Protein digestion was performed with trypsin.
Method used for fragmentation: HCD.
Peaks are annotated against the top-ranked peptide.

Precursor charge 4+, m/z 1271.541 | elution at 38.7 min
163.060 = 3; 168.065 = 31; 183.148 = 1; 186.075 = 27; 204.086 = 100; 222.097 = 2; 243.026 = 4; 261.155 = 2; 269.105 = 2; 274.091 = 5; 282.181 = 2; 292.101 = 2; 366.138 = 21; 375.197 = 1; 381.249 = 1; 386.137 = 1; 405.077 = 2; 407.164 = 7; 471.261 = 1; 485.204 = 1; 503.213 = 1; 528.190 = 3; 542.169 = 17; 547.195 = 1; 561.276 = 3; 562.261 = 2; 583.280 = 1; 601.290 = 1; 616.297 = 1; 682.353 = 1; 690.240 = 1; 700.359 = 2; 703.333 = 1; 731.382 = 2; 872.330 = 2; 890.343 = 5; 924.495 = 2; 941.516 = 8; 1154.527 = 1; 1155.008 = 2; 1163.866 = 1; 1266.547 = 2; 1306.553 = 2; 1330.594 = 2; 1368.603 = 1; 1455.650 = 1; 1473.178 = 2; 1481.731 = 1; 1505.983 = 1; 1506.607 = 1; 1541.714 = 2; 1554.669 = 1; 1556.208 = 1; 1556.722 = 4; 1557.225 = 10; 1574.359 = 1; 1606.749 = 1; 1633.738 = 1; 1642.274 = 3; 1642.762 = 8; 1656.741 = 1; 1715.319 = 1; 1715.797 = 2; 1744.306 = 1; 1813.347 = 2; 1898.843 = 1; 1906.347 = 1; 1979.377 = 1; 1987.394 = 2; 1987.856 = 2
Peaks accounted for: none
Best hit: none found
Measured neutral mass: 5082.135 Da